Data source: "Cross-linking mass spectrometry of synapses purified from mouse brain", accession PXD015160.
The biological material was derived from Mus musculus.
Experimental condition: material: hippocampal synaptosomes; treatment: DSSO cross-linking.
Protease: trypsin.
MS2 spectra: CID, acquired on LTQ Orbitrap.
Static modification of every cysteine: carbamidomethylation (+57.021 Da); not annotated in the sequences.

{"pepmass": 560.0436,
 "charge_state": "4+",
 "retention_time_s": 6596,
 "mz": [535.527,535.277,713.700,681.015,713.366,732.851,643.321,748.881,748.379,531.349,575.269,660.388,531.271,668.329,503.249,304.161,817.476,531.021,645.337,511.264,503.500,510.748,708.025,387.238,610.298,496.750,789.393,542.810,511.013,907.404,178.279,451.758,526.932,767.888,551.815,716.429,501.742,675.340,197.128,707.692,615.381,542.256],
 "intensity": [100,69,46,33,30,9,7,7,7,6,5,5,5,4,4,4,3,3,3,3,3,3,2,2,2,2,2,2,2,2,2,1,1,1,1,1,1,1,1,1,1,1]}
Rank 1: VPIVNHLEFLRDEELEER
How sure: near certain
Modified residues: none
Calculated monoisotopic mass: 2236.1488 Da
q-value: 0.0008
Protein match: E3 ubiquitin-protein ligase HUWE1 (Huwe1, Q7TMY8)
Organism: Mus musculus
Measured neutral mass: 2236.145 Da
Explained peaks: b2 (197.128) | y2 (304.161) | b7++ (387.238) | b8++ (451.758) | y16++++ (511.013) | y16++++ isotope (511.264) | y17++++ (535.277) | y17++++ isotope (535.527) | y14+++ (610.298) | y15+++ (643.321) | b16+++ (645.337) | b6 (660.388) | y10++ (668.329) | y16+++ (681.015) | y17+++ (713.366) | y17+++ isotope (713.700) | y11++ (732.851) | y12++ (789.393)